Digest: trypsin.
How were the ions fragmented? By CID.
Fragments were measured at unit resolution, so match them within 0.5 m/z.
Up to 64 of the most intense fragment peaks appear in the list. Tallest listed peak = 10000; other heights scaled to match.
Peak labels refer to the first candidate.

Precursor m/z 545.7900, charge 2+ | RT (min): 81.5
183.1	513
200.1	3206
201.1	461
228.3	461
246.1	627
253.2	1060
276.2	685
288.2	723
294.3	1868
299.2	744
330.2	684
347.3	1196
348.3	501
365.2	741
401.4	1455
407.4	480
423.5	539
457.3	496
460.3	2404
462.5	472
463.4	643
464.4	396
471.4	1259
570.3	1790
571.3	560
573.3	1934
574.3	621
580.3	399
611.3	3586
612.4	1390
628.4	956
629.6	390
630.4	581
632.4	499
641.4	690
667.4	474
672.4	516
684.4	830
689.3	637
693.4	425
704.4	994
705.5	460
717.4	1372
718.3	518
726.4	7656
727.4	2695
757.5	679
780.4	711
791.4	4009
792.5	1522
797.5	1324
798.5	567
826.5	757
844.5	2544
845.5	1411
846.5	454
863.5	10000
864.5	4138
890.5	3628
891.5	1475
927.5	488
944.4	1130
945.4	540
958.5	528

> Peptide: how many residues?
9 residues long.

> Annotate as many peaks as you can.
200.1 is a2, 228.3 is b2, 276.2 is y2-H2O, 294.3 is y2, 347.3 is b3-H2O, 365.2 is b3, 407.4 is y3, 611.3 is y5, 612.4 is y5 isotope, 667.4 is b6-NH3, 684.4 is b6, 726.4 is y6, 727.4 is y6 isotope, 780.4 is b7-NH3, 797.5 is b7, 798.5 is b7 isotope, 863.5 is y7, 864.5 is y7 isotope, 927.5 is b8-NH3, 944.4 is b8, 945.4 is b8 isotope, 958.5 is y8-H2O

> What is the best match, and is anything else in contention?
NIHDGFIFK
P(correct): 0.99

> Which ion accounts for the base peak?
The peak at m/z 863.5 belongs to y7, i.e. the last 7 residues (HDGFIFK), charge 1+.

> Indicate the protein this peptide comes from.
Phospholipase (B9G79_11260, A0A1Z3N9F4, Bdellovibrio bacteriovorus), residues 475 to 483.